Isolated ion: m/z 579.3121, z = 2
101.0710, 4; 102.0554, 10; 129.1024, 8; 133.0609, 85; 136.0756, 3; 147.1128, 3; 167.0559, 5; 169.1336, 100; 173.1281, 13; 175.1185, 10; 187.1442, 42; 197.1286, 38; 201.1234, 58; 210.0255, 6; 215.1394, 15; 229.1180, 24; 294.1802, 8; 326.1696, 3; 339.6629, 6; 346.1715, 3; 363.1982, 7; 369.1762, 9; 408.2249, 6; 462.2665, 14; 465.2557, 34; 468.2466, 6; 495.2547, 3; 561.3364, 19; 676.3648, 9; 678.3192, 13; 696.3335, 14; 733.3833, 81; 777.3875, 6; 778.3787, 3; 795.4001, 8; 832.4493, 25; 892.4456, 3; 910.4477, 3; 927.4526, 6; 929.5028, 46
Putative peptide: VEPVGDVVSTR (99%)
Modifications: none
Elemental formula: C49H84N14O18
Calculated mass: 1156.6088 Da
Intensity explained: 66%
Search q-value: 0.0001
Protein match: Proliferation marker protein Ki-67 (MKI67, P46013)
Protein positions: 2968-2978
Neutral mass: 1156.610 Da
Order taken from the database: V1-E2, S9-T10
What each peak is: E immonium 102.06, internal PV-CO 169.13, y(1)+ 175.12, internal PV 197.13, a(2)+ 201.12, b(2)+ 229.12, b(3)+ 326.17, y(3)-NH3+ 346.17, y(3)+ 363.20, internal PVGD 369.18, y(4)+ 462.27, y(9)++ 465.26, internal PVGDV 468.25, y(5)+ 561.34, y(6)+ 676.36, y(7)+ 733.38, y(8)+ 832.45, y(9)+ 929.50

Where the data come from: Species sampled: Homo sapiens. Conditions of this sample: strain: HEK293T; material: cell lysate; genotype: transient expression of GFP-TLNRD1; treatment: GFP-TLNRD1 bait; medium: DMEM with 10% fetal bovine serum; extract: GFP-Trap pulldown. The peptides come from proteins digested with trypsin. Instrument and fragmentation method: Orbitrap Fusion Lumos, HCD.